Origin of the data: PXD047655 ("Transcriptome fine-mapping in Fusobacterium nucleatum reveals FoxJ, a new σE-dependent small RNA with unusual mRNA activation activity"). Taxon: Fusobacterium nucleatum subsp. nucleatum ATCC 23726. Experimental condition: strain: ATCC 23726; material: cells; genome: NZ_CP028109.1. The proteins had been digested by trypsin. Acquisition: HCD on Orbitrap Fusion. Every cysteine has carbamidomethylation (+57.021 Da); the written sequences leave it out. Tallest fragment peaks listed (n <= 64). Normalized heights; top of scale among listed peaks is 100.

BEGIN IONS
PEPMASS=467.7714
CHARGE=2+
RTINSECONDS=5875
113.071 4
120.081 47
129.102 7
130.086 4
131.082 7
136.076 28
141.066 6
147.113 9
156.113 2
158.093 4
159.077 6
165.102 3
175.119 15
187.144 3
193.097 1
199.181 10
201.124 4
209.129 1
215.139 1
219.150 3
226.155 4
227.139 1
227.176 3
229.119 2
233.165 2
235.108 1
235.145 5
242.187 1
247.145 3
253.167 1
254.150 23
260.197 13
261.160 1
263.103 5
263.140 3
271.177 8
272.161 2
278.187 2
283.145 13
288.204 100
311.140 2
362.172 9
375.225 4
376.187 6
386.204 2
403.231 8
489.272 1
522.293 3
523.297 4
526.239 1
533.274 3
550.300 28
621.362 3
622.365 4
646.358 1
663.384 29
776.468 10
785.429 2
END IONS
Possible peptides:
1. GTLLFDLR, probability 0.99
Molecular formula: C43H71N11O12; Monoisotopic mass: 933.5284 Da; Intensity explained: 71%; Protein: Tetratricopeptide repeat protein (HMPREF0397_0106, D5RA71); Position in protein: 678-685; Organism: Fusobacterium nucleatum; Measured neutral mass: 933.528 Da
What each peak is: 175.119 = y1, 288.204 = y2, 403.231 = y3, 550.300 = y4, 663.384 = y5, 776.468 = y6, 159.077 = b2, 272.161 = b3, 158.093 = y1-NH3, 271.177 = y2-NH3, 386.204 = y3-NH3, 533.274 = y4-NH3, 646.358 = y5-NH3, 141.066 = b2-H2O, 254.150 = b3-H2O, 131.082 = a2, 187.144 = internal TL-CO, 199.181 = internal LL-CO, 201.124 = internal DL-CO, 215.139 = internal TL, 227.176 = internal LL, 229.119 = internal DL, 233.165 = internal LF-CO, 235.108 = internal FD-CO, 261.160 = internal LF, 263.103 = internal FD, 376.187 = internal LFD, 489.272 = internal LLFD, 120.081 = F immonium